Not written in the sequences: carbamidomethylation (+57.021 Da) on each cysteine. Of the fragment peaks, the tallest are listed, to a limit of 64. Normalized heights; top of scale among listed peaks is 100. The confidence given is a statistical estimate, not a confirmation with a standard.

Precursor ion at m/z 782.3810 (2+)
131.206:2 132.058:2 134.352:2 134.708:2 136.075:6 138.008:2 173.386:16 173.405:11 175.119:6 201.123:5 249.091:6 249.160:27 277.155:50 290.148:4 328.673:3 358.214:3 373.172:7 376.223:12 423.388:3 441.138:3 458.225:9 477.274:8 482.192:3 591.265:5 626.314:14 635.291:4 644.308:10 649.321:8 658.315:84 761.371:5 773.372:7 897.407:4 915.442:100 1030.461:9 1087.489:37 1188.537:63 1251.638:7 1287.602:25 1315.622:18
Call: LYVTGDPGGIDEEAK, probability 0.99
Modifications: none | Monoisotopic mass: 1562.7464 Da | Cleavages seen: 7 of 14 | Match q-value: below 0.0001 | Taxon: Ferrimicrobium acidiphilum | Termini: one end was not made by the enzyme | Stretches of unproven order: L1-Y2, P7-G8, G9-I10, D11-K15
Explained peaks:
- 136.075: Imm-Y
- 201.123: y2-NH3
- 249.160: a2
- 277.155: b2
- 358.214: b3-H2O
- 373.172: internal VTGD
- 376.223: b3
- 458.225: y9++
- 477.274: b4
- 591.265: y5
- 644.308: y13++
- 649.321: b6
- 761.371: y7
- 773.372: parent-H2O++
- 915.442: y9
- 1030.461: y10
- 1087.489: y11
- 1188.537: y12
- 1287.602: y13

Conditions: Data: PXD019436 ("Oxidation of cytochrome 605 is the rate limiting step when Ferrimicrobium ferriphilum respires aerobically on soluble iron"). Species sampled: Ferrimicrobium acidiphilum DSM 19497. Sample conditions: run type: fraction series; strain: DSM 19497; material: cells; fraction: basic reverse phase fraction 04. The proteins were cleaved with trypsin. Note that the data were acquired on Orbitrap Fusion with HCD fragmentation.